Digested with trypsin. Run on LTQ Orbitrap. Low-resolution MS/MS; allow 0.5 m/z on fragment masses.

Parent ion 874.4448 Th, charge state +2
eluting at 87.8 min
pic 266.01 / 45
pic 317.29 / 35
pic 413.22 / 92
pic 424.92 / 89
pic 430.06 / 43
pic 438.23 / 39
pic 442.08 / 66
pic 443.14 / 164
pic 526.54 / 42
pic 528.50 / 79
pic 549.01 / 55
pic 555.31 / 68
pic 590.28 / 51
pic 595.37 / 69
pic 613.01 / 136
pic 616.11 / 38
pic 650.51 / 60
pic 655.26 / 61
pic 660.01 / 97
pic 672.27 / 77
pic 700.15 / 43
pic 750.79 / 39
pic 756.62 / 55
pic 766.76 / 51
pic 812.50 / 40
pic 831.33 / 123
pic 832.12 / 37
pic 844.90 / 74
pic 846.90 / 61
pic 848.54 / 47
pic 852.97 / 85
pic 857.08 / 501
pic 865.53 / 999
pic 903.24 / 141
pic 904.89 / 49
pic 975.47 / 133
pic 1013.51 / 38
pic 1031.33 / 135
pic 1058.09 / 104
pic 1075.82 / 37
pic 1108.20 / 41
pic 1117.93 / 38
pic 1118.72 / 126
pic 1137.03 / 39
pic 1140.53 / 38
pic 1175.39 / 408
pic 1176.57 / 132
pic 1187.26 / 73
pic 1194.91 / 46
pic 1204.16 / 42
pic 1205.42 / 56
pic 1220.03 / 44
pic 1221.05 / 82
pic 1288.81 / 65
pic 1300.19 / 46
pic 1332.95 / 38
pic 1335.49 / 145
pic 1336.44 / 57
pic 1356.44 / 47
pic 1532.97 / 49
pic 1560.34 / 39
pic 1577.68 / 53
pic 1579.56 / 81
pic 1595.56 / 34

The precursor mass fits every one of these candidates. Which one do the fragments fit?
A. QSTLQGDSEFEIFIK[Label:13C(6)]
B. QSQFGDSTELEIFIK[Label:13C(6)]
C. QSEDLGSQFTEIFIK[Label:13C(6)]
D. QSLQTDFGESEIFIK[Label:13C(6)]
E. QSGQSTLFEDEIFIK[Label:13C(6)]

C, QSEDLGSQFTEIFIK[Label:13C(6)].

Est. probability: 99%
Marked peaks:
266.01	y2
413.22	y3
655.26	y5
903.24	y7
1031.33	y8
1175.39	y10
766.76	y13(2+)
1335.49	b12
1595.56	b14
442.08	b4-18
613.01	b6-17
700.15	b7-17
1204.16	b11-18
1205.42	b11-17
1577.68	b14-18
443.14	y7-18(2+) or b4-17
865.53	precursor-18(2+)
1176.57	y10 iso1
1336.44	b12 iso1